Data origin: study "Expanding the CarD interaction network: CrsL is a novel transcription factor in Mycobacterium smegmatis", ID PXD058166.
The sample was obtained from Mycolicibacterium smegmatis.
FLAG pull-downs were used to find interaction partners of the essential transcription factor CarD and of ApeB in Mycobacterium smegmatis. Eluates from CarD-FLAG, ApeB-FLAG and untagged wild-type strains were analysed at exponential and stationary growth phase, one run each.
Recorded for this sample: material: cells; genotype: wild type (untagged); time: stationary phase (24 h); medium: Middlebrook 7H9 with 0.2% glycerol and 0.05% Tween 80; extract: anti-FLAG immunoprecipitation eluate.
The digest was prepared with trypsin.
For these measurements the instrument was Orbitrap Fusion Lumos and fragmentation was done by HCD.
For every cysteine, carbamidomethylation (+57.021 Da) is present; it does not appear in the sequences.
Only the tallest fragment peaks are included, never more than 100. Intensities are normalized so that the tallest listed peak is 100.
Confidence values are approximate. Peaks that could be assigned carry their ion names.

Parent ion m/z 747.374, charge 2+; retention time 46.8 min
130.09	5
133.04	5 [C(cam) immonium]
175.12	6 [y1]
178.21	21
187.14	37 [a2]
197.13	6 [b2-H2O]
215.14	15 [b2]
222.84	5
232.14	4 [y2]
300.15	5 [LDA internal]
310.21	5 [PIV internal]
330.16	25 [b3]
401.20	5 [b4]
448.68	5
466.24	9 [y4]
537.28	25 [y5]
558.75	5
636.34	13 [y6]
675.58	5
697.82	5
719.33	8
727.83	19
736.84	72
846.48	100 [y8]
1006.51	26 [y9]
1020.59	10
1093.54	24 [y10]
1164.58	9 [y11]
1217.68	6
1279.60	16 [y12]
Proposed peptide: TLDASCPIVASFGR (very strong)
Modifications: only the fixed ones
Monoisotopic mass: 1492.7344 Da
Explained intensity: 67%
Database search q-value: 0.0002
From protein: Dienelactone hydrolase (MSMEI_2383, I7G6M0)
Organism: Mycolicibacterium smegmatis